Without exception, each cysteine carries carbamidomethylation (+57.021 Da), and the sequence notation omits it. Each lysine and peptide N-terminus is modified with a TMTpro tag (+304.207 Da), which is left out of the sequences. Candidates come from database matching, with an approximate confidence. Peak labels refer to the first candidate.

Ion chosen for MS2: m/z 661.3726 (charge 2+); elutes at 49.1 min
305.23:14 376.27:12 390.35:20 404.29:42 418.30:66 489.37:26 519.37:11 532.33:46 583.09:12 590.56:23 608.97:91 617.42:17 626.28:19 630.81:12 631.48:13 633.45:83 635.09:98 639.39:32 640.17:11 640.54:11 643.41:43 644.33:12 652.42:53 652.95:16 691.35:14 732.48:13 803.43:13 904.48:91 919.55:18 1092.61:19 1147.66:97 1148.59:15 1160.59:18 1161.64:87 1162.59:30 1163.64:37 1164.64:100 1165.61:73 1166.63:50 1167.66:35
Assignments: {"y6": 631.48, "y7": 732.48, "y8": 803.43, "y9": 904.48, "b1": 418.30, "b2": 519.37, "b3": 590.56, "b4": 691.35, "b7": 919.55, "b9": 1147.66, "a1": 390.35, "precursor-H2O++": 652.42, "b9 isotope": 1148.59}
Rank 1: ITATGGNIDR
Certainty: 99%
Alternatives: none close
Modifications: only the fixed ones | Elemental formula: C49[13C]7H97N15[15N]2O19 | Calculated monoisotopic mass: 1320.7322 Da | Mass error: -1.2 ppm | Matched intensity: 30% | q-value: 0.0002

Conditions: Origin (species): Streptomyces formicae. Sample details: material: whole-cell biomass; medium: SFM agar; time: 5 days growth. Proteins were digested with trypsin. Fragmentation was carried out by CID, with Orbitrap Eclipse as the instrument. Low-resolution MS/MS; allow 0.5 m/z on fragment masses.